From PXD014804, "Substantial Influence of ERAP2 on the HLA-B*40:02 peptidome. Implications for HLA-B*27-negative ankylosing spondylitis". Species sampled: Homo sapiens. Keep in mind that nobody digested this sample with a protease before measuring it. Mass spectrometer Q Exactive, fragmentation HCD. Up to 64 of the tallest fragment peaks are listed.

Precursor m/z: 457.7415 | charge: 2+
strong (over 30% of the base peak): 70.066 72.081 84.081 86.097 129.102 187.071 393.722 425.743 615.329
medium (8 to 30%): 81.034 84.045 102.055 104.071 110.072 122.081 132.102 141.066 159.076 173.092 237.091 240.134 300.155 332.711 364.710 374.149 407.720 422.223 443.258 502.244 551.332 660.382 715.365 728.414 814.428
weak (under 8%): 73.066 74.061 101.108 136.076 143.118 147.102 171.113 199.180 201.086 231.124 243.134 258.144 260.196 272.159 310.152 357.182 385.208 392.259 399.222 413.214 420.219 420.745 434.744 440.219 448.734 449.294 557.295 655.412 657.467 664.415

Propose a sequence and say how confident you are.
1. GEIIKHM[Oxidation]A 99%

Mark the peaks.
237.09 y2, 374.15 y3, 502.24 y4, 615.33 y5, 728.41 y6, 364.71 y6²⁺, 187.07 b2, 300.16 b3, 413.21 b7²⁺, 173.09 y2-CH4SO, 310.15 y3-CH4SO, 551.33 y5-CH4SO, 664.42 y6-CH4SO, 332.71 y6-CH4SO²⁺, 660.38 b6-H2O, 159.08 a2, 272.16 a3, 425.74 prec-CH4SO²⁺, 448.73 prec-H2O²⁺, 84.05 imm(E-H2O), 84.08 imm(K-NH3), 86.10 imm(L/I), 101.11 imm(K), 102.06 imm(E), 110.07 imm(H)